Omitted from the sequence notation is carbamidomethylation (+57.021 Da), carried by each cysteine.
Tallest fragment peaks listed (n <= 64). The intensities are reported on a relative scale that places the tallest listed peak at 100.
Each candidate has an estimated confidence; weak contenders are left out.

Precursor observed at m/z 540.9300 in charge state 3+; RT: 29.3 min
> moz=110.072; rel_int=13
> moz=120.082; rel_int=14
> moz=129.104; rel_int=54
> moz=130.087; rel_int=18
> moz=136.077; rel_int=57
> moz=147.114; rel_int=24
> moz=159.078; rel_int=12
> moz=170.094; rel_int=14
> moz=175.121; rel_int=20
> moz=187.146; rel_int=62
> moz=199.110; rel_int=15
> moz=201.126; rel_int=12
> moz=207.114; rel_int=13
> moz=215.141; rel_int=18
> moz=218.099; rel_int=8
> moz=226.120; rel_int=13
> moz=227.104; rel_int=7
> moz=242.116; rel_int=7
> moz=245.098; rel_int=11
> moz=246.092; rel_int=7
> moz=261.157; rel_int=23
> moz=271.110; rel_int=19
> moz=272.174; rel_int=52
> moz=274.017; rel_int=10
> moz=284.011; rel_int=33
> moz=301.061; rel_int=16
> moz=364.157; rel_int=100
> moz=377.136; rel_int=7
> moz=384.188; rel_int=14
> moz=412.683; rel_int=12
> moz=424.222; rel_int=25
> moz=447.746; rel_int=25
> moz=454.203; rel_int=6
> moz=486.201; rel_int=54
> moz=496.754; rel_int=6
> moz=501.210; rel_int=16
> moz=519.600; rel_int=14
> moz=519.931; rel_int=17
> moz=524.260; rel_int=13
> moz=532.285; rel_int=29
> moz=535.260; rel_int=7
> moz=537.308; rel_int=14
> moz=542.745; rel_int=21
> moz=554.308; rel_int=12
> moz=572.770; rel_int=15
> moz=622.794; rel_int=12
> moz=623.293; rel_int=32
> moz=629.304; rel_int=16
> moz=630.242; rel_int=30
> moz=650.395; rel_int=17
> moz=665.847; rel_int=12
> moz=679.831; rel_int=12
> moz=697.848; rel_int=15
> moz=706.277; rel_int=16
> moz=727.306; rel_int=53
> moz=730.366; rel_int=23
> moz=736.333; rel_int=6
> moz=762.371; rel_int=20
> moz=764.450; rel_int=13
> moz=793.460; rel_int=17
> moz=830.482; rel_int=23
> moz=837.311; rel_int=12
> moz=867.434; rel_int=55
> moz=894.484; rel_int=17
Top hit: PEDRNDPM[Oxidation]LLYNK (confidence 0.99)
Modifications: oxidation on M8 | Elemental formula: C69H109N19O24S | Error: +4.2 ppm | Explained intensity: 50% | Protein: Neprilysin (MME, P08473) | Species: Homo sapiens | Observed mass: 1619.768 Da
Labelled peaks:
- y1 +K, 147.114
- y2 +N, 261.157
- y3 +Y, 424.222
- y4 +L, 537.308
- y5 +L, 650.395
- y7 +PM[Oxidation], 894.484
- y7^2, 447.746
- y11^2, 697.848
- y12^2 +E, 762.371
- b2 +PE, 227.104
- b6, 727.306
- b6^2, 364.157
- b7^2 +P, 412.683
- b8^2 +M[Oxidation], 486.201
- b9^2 +L, 542.745
- y1-H2O, 129.104
- y1-NH3, 130.087
- y7-CH4SO, 830.482
- y11-CH4SO^2, 665.847
- y12-CH4SO^2, 730.366
- a2, 199.110
- prec-CH4SO^3, 519.600
- prec-NH3^3, 535.260
- int. DRND, 501.210
- imm(Y), 136.077
- prec-CH4SO^3 13C, 519.931

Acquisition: Source organism: Homo sapiens. Cleavage enzyme: trypsin. Peptides were fragmented with HCD.